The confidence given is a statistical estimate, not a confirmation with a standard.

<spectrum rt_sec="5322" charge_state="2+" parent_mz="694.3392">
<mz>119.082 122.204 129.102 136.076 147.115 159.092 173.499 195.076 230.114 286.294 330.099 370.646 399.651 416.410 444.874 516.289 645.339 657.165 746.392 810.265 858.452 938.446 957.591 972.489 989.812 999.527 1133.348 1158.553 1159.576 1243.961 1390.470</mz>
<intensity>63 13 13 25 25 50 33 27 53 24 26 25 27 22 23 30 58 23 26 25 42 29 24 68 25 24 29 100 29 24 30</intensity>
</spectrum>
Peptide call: TQWNNVENLNR [99%]
Theoretical neutral mass: 1386.6640 Da
Explained intensity: 39%
Organism: Homo sapiens
Neutral mass: 1386.664 Da
Residues whose order the peaks leave open: T1-Q2, N5-V6, N8-R11
Ion assignments: y9 at 1158.553, y8 at 972.489, y5 at 645.339, b2 at 230.114, imm W at 159.092, y7 at 858.452, y4 at 516.289

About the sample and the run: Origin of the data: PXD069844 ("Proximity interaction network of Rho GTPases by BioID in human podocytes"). The biological material was derived from Homo sapiens. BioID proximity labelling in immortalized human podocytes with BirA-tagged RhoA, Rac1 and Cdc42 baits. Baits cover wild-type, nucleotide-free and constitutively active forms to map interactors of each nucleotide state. The sample: material: immortalized podocytes, streptavidin pulldown; treatment: BioID bait Cdc42; genotype: nucleotide-free mutant. For digestion, trypsin was used. The spectra were recorded on Orbitrap Fusion.